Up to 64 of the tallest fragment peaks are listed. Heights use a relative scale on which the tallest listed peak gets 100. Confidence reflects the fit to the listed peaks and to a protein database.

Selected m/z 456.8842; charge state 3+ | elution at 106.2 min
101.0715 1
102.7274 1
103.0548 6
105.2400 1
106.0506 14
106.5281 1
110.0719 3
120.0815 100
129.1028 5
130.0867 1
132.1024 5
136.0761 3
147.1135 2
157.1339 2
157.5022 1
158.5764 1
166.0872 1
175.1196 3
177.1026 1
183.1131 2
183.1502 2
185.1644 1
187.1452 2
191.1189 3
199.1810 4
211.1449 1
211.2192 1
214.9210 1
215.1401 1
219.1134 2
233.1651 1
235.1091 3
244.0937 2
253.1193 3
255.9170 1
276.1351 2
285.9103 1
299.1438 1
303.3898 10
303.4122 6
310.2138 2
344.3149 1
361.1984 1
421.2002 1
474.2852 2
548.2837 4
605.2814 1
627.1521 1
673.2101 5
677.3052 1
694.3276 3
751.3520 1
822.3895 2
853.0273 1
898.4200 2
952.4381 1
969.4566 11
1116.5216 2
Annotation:
106.0506: y1
253.1193: y2
694.3276: b6
421.2002: b7++
969.4566: b9
1116.5216: b10
235.1091: y2-H2O
605.2814: b5-H2O
677.3052: b6-NH3
952.4381: b9-NH3
191.1189: int AF-CO
219.1134: int AF
244.0937: int NE
276.1351: int FAG
110.0719: H immonium
120.0815: F immonium
First choice: KHNNEAFAGFFS
Match confidence: 80%
Not ruled out: none

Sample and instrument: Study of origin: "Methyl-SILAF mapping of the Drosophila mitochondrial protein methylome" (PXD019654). This sample is of Drosophila melanogaster origin. The study maps mitochondrial protein methylation in Drosophila larvae using stable isotope labelling of amino acids in flies (methyl-SILAF) on holidic food. These runs appear to test whether folate species contribute methyl groups to proteins: larvae were fed heavy-labelled serine and total lysates were compared with a background run. Digested with trypsin. Fragmented by HCD.